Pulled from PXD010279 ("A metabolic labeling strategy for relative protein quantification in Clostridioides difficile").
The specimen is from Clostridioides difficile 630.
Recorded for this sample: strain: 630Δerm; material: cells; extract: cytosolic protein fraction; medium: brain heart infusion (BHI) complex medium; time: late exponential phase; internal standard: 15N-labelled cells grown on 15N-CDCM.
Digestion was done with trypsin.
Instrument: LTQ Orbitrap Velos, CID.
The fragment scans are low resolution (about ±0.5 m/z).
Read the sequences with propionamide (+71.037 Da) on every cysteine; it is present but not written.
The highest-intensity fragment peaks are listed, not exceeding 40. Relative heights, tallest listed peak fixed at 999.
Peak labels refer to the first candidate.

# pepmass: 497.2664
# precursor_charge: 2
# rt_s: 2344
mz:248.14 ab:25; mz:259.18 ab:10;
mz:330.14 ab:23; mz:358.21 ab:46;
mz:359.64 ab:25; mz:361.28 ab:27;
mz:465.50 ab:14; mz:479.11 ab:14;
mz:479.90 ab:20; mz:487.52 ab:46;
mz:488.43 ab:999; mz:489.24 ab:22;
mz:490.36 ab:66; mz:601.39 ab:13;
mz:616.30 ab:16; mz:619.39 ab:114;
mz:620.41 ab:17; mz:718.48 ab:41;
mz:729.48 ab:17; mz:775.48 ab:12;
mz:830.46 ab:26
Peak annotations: 361.28 is y3, 490.36 is y4, 619.39 is y5, 718.48 is y6, 359.64 is y6++, 601.39 is y5-H2O, 259.18 is b2-NH3, 358.21 is b3-NH3, 616.30 is b5-NH3, 830.46 is b7-NH3, 488.43 is prec-H2O++, 620.41 is y5 iso1
Putative IDs:
1. QFVEEITK | 99%
Elemental formula: C45H72N10O15 | Theoretical neutral mass: 992.5179 Da | Matched intensity: 88% | From protein: Proline--tRNA ligase 2 (proS2, Q18CD7) | Protein's organism: Clostridioides difficile | Measured neutral mass: 992.518 Da | Residues the ladder does not order: Q1-F2, I6-K8